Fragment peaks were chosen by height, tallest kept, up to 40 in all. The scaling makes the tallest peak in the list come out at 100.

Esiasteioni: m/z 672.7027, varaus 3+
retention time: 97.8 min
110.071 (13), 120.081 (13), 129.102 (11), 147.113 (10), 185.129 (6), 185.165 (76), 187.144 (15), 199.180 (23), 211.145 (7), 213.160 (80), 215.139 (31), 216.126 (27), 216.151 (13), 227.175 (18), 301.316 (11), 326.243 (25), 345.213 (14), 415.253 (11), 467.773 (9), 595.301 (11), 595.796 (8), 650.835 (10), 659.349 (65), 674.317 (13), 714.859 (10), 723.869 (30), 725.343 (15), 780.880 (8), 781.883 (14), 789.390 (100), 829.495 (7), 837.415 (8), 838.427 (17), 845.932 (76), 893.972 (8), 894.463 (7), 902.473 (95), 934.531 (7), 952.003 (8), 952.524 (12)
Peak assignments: 147.11 (y1 +K), 829.50 (y7), 415.25 (y7²⁺), 659.35 (y11²⁺), 723.87 (y12²⁺ +E), 789.39 (y13²⁺ +M), 845.93 (y14²⁺ +L), 902.47 (y15²⁺ +I), 952.00 (y16²⁺ +V), 213.16 (b2 +LV), 326.24 (b3 +I), 129.10 (y1-H2O), 650.84 (y11-NH3²⁺), 714.86 (y12-H2O²⁺), 780.88 (y13-NH3²⁺), 837.42 (y14-NH3²⁺), 185.17 (a2), 185.13 (AL internal), 199.18 (IL-CO internal), 227.18 (IL internal), 120.08 (immonium F)
Candidate: LVILMEPFEDALRERGK
ID confidence: firm, 99%
PTMs: none | Molecular formula: C90H150N24O26S | Precursor error: -0.6 ppm | Matched intensity: 73% | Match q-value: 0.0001 | Taxon: Mus musculus

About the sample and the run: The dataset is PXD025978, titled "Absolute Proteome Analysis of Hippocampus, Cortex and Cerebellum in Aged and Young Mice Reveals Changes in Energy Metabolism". Sample origin: Mus musculus. Sample conditions: strain: C57BL/10J; extract: SDS lysate, MED FASP LysC and trypsin digest. Digest: trypsin. Instrument and fragmentation method: Q Exactive HF, HCD.